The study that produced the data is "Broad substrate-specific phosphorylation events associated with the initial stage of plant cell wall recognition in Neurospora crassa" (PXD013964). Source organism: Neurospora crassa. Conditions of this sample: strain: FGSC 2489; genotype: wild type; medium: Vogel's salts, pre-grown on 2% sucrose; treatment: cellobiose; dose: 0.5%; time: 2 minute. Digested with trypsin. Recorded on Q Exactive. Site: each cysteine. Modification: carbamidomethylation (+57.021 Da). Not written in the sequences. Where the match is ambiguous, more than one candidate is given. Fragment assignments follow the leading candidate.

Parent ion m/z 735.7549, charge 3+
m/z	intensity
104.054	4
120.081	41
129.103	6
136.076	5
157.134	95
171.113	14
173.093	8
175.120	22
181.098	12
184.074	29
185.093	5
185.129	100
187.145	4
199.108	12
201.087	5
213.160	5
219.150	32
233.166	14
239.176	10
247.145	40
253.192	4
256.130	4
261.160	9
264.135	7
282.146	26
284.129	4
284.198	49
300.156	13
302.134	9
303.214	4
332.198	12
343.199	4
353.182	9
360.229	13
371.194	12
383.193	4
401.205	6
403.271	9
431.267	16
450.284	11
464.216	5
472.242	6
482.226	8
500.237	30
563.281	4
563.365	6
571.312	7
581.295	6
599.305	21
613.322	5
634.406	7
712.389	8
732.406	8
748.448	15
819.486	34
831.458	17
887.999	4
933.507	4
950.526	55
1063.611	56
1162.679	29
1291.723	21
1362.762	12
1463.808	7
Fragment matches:
175.120 y1
303.214 y2
450.284 y3
563.365 y4
634.406 y5
748.448 y6
819.486 y7
950.526 y8
1063.611 y9
1162.679 y10
1291.723 y11
1362.762 y12
1463.808 y13
732.406 y13 2+
831.458 y15 2+
887.999 y16 2+
185.129 b2
284.198 b3
431.267 b4
933.507 y8-NH3
157.134 a2
403.271 a4
171.113 internal PT-CO
173.093 internal TA
181.098 internal PT-H2O
199.108 internal PT
201.087 internal AE
213.160 internal IV
219.150 internal VF-CO
233.166 internal FL-CO
247.145 internal VF
261.160 internal FL
282.146 internal PTT-H2O
300.156 internal PTT
302.134 internal TAE
332.198 internal AIF
360.229 internal IVF
371.194 internal PTTA
401.205 internal TAEV
500.237 internal PTTAE
599.305 internal PTTAEV
104.054 imm(M)
120.081 imm(F)
Plausible peptides: {"AIVFLPTTAEVIMANAIFKR": 0.99}
Elemental formula: C103H169N25O26S | Calculated mass: 2204.2391 Da | Precursor error: +1.7 ppm | Explained intensity: 86% | Precursor neutral mass: 2204.243 Da | Residues the ladder does not order: A1-I2, P6-T7